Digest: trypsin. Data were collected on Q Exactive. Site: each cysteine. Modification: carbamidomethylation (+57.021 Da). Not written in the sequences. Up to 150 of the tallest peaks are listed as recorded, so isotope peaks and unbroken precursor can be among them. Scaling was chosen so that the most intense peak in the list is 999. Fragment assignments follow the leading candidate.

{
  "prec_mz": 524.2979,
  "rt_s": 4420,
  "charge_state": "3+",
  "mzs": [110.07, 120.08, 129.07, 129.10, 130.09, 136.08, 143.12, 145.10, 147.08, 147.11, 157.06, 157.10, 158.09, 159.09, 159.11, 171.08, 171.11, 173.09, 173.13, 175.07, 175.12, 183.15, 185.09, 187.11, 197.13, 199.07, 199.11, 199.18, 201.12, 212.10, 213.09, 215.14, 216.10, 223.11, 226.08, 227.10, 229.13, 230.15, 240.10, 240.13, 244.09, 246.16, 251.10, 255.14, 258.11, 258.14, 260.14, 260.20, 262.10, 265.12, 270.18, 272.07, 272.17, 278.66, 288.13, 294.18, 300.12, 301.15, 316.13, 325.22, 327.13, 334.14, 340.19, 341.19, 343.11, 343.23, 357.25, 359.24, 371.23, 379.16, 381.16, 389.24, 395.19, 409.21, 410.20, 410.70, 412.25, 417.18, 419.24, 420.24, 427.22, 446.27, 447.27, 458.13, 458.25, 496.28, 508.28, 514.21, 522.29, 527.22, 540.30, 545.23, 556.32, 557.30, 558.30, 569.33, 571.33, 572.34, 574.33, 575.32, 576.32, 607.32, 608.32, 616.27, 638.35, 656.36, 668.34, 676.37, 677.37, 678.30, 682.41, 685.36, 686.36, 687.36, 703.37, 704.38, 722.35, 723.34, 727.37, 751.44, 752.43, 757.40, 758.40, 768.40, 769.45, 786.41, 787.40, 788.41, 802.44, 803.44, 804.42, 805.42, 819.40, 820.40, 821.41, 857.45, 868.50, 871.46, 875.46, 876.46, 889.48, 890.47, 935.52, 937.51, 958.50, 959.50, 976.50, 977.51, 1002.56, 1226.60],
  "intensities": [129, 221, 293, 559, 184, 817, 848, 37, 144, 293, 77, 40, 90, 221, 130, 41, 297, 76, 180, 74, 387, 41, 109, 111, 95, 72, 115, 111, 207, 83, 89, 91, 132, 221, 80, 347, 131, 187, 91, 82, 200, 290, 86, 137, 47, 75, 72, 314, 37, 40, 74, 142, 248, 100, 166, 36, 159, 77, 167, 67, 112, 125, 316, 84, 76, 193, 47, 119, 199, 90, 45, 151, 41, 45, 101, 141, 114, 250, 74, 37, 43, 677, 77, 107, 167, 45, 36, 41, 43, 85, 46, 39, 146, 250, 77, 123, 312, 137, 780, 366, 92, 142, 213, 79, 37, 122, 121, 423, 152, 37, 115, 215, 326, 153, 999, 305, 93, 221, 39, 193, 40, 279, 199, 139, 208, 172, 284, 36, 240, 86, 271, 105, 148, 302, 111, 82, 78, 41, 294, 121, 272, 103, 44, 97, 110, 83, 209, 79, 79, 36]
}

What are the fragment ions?
175.12	y1 +R
246.16	y2 +A
359.24	y3 +I
446.27	y4 +S
574.33	y5 +Q
703.37	y6 +E
802.44	y7 +V
889.48	y8 +S
1002.56	y9 +L
230.15	b2 +TK
343.23	b3 +L
569.33	b5 +PE
682.41	b6 +L
769.45	b7 +S
868.50	b8 +V
158.09	y1-NH3
229.13	y2-NH3
556.32	y5-H2O
278.66	y5-H2O²⁺
685.36	y6-H2O
871.46	y8-H2O
325.22	b3-H2O
751.44	b7-H2O
340.19	internal LPE
427.22	internal PELS
341.19	internal LPE isotope
447.27	y4 isotope
704.38	y6 isotope
803.44	y7 isotope

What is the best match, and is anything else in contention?
TKLPELSVEQSIAR
Est. probability: 99%

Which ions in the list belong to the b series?
b2, b3, b5, b6, b7 and b8.

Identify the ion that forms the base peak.
It is y6 at m/z 703.37: the last 6 residues (EQSIAR), charge 1+.

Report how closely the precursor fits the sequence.
Calculation gives m/z 524.2982, hence an error of -0.5 ppm.